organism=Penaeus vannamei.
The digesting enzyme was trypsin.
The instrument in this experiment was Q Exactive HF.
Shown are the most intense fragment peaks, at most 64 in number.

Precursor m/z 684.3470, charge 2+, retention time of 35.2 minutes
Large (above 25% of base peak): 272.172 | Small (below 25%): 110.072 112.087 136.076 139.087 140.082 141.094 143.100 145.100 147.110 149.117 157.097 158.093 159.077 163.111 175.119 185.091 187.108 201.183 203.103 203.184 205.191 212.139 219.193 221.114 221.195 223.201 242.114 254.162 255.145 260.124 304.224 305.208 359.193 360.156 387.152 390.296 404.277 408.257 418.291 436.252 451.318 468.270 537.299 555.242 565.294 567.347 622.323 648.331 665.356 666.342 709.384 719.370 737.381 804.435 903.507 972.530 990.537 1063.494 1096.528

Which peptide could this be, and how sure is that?
* (itraq8)-METAPFDPR, 99%

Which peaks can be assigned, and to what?
112.087 -> imm(R-NH3) | 158.093 -> y1-NH3 | 175.119 -> y1 | 254.162 -> y2-H2O | 255.145 -> y2-NH3 | 272.172 -> y2 | 360.156 -> internal PFD | 408.257 -> a1 | 436.252 -> b1 | 537.299 -> a2 | 565.294 -> b2 | 648.331 -> b3-H2O | 666.342 -> b3 | 709.384 -> a4 | 719.370 -> b4-H2O | 737.381 -> b4 | 1096.528 -> b7